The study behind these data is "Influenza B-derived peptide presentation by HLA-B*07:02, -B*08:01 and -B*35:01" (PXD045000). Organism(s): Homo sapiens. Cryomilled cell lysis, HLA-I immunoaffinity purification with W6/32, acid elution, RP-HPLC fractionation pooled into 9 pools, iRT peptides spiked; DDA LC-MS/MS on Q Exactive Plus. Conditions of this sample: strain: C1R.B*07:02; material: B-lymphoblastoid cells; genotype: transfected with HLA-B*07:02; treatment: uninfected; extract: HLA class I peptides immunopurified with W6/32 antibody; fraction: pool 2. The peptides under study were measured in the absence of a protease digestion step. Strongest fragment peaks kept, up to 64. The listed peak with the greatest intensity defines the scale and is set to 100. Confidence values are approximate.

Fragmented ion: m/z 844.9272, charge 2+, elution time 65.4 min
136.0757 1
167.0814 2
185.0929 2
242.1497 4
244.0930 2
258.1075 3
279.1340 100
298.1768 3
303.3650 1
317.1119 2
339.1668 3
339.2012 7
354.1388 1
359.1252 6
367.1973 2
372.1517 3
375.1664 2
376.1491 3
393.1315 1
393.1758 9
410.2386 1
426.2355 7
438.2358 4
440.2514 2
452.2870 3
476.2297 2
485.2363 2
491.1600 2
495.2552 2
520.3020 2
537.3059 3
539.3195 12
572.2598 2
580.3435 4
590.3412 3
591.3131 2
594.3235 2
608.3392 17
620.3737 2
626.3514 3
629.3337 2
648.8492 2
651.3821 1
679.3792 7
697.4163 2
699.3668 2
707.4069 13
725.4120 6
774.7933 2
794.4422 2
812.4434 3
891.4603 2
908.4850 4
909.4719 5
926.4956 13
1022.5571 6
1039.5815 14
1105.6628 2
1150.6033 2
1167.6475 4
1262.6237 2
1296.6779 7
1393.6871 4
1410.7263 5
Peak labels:
ion	m/z
y2 +PY	279.1340
y3 +N	393.1758
b2 +SP	185.0929
b3 +L	298.1768
b4 +Q	426.2355
b5 +L	539.3195
b6 +S	626.3514
b9 +VSN	926.4956
b10 +L	1039.5815
b11 +Q	1167.6475
b12 +E	1296.6779
b13 +N	1410.7263
y3-H2O	375.1664
y3-NH3	376.1491
b2-H2O	167.0814
b6-H2O	608.3392
b7-H2O	707.4069
b8-H2O	794.4422
b9-H2O	908.4850
b9-NH3	909.4719
b10-NH3	1022.5571
b11-NH3	1150.6033
b13-NH3	1393.6871
internal LQ	242.1497
internal EN	244.0930
internal QE	258.1075
internal PLQ	339.2012
internal QEN-H2O	354.1388
internal QEN	372.1517
internal PLQL	452.2870
internal NLQE	485.2363
imm Y	136.0757
Interpretation: SPLQLSVSNLQENPY (prob. 99%)
Mods: none
Formula: C74H117N19O26
Theoretical neutral mass: 1687.8417 Da
Matched intensity: 77%
Bond coverage: 10 of 14
Measured neutral mass: 1687.840 Da
Residues the ladder does not order: S1-P2, V7-N9, P14-Y15